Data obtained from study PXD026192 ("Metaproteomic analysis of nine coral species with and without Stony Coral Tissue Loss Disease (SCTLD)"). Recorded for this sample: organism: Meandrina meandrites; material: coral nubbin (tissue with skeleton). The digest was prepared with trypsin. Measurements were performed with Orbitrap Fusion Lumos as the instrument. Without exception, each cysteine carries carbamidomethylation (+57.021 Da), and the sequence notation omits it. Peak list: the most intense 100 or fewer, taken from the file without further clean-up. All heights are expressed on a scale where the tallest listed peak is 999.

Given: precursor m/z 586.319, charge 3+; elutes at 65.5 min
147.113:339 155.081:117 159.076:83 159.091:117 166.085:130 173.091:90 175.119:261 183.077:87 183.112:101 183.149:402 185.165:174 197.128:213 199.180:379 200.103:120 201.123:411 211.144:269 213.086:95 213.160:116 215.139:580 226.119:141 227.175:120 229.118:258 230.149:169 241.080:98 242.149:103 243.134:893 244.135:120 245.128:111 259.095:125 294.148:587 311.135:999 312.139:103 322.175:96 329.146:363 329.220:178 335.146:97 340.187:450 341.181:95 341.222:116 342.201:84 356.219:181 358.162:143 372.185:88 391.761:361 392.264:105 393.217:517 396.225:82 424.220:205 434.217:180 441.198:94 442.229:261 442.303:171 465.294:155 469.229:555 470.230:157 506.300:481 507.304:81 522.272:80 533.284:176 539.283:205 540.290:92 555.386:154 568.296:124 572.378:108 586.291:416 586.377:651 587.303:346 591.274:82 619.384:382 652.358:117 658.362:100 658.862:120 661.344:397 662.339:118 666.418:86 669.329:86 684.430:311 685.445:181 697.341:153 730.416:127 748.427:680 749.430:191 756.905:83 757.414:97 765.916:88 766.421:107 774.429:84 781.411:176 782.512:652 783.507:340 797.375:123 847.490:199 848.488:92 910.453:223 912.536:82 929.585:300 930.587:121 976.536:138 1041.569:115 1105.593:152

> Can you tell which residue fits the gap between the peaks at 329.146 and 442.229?
The observed gap, 113.083, agrees with the residue mass of leucine or isoleucine (L/I), 113.084.

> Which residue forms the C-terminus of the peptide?
K = lysine.

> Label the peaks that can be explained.
y1 147.113 | y2 294.148 | y3 393.217 | y4 506.300 | y5 619.384 | y6 748.427 | y7 847.490 | y8 976.536 | y11(2+) 658.362 | b3 329.146 | b4 442.229 | b5 539.283 | b7 781.411 | b8 910.453 | y2-CH4SO 230.149 | y3-CH4SO 329.220 | y4-CH4SO 442.303 | y5-CH4SO 555.386 | y6-CH4SO 684.430 | y6-H2O 730.416 | y8-CH4SO 912.536 | b2-H2O 183.077 | b3-H2O 311.135 | b4-H2O 424.220 | a2 173.091 | internal PLE-H2O 322.175 | internal PLE 340.187 | internal VEL 342.201 | internal ELL 356.219 | internal EEV 358.162 | internal PLEE 469.229 | internal PLEEV 568.296 | internal PLEEVE 697.341 | b3-H2O+i 312.139 | internal PLEE+i 470.230 | y4+i 507.304 | b5+i 540.290 | y11(2+)+i 658.862 | y6+i 749.430 | y7+i 848.488

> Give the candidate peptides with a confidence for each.
1. EAQLPLEEVELLVM(ox)K (99%)

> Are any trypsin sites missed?
Missed sites: 0.

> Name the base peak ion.
You are looking at b3-H2O at m/z 311.135, which corresponds to the first 3 residues (EAQ), charge 1+ after loss of water.

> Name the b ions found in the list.
b3, b4, b5, b7 and b8.